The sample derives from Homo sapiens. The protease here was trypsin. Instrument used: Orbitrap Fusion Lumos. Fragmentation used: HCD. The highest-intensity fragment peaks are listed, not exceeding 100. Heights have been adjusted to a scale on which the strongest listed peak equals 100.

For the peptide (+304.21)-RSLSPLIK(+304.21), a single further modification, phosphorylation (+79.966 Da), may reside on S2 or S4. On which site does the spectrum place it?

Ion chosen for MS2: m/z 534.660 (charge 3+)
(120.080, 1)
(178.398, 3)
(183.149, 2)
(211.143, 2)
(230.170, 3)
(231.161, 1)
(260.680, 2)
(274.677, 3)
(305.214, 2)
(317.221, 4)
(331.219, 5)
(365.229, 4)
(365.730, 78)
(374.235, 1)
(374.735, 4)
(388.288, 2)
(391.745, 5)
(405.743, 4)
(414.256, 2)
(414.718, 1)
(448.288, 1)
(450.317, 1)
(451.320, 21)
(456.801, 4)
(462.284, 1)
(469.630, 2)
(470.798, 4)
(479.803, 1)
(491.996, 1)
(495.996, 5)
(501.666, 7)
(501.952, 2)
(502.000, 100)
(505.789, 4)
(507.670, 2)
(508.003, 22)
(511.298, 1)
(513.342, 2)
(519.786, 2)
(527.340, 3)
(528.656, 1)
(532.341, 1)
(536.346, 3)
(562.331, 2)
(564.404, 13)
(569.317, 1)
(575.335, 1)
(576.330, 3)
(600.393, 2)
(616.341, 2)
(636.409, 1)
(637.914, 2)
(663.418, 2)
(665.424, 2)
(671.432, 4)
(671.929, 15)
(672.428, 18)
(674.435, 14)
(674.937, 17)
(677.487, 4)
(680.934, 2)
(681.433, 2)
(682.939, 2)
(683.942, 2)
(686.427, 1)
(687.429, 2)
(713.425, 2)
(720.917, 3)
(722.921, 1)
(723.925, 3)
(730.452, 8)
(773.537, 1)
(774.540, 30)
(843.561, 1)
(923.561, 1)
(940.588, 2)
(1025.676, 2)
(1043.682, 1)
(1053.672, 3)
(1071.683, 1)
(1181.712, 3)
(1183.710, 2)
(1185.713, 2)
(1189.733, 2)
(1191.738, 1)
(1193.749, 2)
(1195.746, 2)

The evidence from b2^2 at 274.677 and b3^2 at 331.219 fits S4 and not S2. Assigned site S4: (+304.21)-RSLS(+79.97)PLIK(+304.21).

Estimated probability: 0.99
Ion assignments:
- 502.000: precursor-98^3
- 365.730: b4-98^2
- 774.540: y4
- 451.320: y1
- 564.404: y2
- 730.452: b4-98
- 331.219: b3^2
- 470.798: b6-98^2
- 677.487: y3
- 527.340: b7-98^2
- 576.330: b7^2
- 274.677: b2^2
- 1053.672: b7-98
- 305.214: cleaved tag
- 519.786: b6^2
- 940.588: b6-98
- 562.331: y7-18^2
- 183.149: internal PL-28
- 211.143: internal PL
- 414.256: b5-98^2
- 528.656: precursor-18^3
- 414.718: b4^2
- 231.161: b1^2
- 843.561: y5-98
- 1043.682: y7-98